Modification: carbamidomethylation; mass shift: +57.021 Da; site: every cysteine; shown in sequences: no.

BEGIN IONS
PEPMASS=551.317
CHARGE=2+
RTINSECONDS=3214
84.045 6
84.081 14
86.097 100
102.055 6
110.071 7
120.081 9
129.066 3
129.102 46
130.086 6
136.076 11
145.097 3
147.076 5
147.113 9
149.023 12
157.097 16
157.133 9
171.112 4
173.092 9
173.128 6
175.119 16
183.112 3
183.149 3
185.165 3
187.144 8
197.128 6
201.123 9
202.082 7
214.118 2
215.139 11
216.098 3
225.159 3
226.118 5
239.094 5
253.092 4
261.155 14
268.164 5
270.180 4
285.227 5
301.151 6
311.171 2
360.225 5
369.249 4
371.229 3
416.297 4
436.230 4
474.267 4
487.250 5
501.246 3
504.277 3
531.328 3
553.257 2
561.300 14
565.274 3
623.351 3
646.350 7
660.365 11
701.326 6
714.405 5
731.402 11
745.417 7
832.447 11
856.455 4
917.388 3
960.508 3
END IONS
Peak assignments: 147.113 (y1), 261.155 (y2), 360.225 (y3), 474.267 (y4), 561.300 (y5), 660.365 (y6), 731.402 (y7), 832.447 (y8), 157.097 (b2), 270.180 (b3), 371.229 (b4), 130.086 (y1-NH3), 129.102 (a2), 145.097 (TA-CO internal), 171.112 (AV internal), 173.092 (TA internal), 187.144 (LT-CO internal), 197.128 (LT-H2O internal), 202.082 (SN internal), 214.118 (NV internal), 215.139 (LT internal), 301.151 (VSN internal), 84.081 (immonium K-NH3), 86.097 (immonium L/I)
Possible identities:
- GVLTAVSNVNK (prob. 99%)
PTMs: none
Explained intensity: 61%
Backbone bonds with an ion: 9 of 10
Stretches of unproven order: G1-V2

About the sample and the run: The biological material was derived from Schistosoma mansoni. Experimental condition: material: male head; time: adult, 45 days after mouse infection; sex: male. Digestion was done with trypsin.